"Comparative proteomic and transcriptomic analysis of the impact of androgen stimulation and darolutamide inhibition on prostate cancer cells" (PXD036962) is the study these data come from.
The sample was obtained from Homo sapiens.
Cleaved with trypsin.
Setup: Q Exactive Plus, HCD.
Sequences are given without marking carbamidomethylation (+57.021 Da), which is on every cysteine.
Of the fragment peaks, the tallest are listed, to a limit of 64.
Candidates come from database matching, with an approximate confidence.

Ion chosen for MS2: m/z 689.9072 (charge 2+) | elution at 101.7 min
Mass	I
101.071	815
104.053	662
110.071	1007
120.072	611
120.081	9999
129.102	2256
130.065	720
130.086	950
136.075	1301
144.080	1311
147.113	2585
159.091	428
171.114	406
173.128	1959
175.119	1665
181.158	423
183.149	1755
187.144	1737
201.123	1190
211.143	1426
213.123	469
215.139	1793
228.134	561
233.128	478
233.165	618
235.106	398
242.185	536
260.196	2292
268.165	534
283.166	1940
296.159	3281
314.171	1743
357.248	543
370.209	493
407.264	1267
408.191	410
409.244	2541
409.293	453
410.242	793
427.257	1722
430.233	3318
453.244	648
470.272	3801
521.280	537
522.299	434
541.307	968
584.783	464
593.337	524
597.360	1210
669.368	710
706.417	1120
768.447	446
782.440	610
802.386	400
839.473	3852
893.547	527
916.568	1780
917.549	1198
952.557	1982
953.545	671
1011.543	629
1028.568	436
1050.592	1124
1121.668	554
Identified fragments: 175.119 = y_1 +R; 470.272 = y_4 +PPT; 541.307 = y_5 +A; 669.368 = y_6 +Q; 839.473 = y_8 +GL; 952.557 = y_9 +L; 213.123 = b_2 +(+27.99)-LA; 314.171 = b_3 +T; 427.257 = b_4 +L; 597.360 = b_6 +LG; 453.244 = y_4-NH3; 296.159 = b_3-H2O; 409.244 = b_4-H2O; 370.209 = int. GLQA; 410.242 = int. LQAP; 101.071 = imm. Q
Proposed sequence: (+27.99)-LATLLGLQAPPTR
ID confidence: high
PTMs: formylation on the N-terminus; Chemical formula: C62H107N17O18; Theoretical neutral mass: 1377.7980 Da; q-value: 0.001; Source protein: Eukaryotic translation initiation factor 3 subunit A (EIF3A, Q14152); Species: Homo sapiens; Order not fixed by the main ion series: L1-A2, P10-T12